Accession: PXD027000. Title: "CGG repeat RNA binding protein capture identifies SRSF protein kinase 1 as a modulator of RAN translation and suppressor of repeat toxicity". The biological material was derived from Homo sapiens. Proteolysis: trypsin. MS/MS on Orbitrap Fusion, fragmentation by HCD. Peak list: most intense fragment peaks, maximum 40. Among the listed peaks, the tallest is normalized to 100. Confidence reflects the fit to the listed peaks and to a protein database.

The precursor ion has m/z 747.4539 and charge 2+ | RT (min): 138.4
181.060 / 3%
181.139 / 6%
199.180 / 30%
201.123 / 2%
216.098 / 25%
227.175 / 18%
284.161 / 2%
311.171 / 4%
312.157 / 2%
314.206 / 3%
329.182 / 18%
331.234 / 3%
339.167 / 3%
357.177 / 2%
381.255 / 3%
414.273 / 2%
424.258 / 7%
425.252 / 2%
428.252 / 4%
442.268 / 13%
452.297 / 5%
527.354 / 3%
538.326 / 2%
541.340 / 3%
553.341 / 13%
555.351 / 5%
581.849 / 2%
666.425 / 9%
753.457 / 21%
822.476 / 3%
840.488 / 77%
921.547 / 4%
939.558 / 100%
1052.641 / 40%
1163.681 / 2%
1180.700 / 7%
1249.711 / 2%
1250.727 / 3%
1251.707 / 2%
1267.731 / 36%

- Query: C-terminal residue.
  R (arginine).

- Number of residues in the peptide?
  The peptide has 14 residues.

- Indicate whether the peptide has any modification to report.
  Yes, it has a heavy SILAC label on R14.

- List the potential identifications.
  * LISQIVSSITASLR(+6) | 0.99

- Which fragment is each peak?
  181.14  y1+
199.18  a2+
201.12  internal IS
216.10  internal SQ
227.18  b2+
311.17  internal ISQ-H2O
314.21  b3+
329.18  internal ISQ
381.26  y3+
414.27  a4+
424.26  b4-H2O+
428.25  internal SQIV
442.27  b4+
452.30  y4+
527.35  a5+
538.33  b5-NH3+
553.34  y5+
555.35  b5+
581.85  y11-H2O++
666.43  y6+
753.46  y7+
822.48  y8-H2O+
840.49  y8+
921.55  y9-H2O+
939.56  y9+
1052.64  y10+
1163.68  y11-NH3+
1180.70  y11+
1249.71  y12-H2O+
1267.73  y12+

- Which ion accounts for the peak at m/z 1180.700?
  The ion y11+ accounts for m/z 1180.700: the last 11 residues (QIVSSITASLR), charge 1+.